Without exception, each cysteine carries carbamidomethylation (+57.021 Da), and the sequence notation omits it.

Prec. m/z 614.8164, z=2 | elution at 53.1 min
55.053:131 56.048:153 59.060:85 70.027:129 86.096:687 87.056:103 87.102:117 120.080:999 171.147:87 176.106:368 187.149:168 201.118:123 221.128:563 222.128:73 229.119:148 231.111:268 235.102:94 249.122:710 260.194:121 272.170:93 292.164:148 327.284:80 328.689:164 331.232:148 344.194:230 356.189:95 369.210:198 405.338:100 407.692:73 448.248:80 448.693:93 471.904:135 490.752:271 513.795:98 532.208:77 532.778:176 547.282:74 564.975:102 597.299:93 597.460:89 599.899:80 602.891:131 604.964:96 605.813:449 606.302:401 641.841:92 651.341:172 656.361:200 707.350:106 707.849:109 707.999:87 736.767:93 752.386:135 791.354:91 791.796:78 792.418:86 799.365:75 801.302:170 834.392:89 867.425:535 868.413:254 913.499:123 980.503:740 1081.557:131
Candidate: no reliable match

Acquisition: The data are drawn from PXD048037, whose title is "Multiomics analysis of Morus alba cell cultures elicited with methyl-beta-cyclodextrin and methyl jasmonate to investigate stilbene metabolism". The sample analysed here came from Morus alba. Sample details: material: suspension culture cells; extract: total protein, phenol extraction, tryptic digest; time: 24 h. The proteins had been digested by trypsin. Acquisition: CID on 6550 iFunnel Q-TOF LC/MS.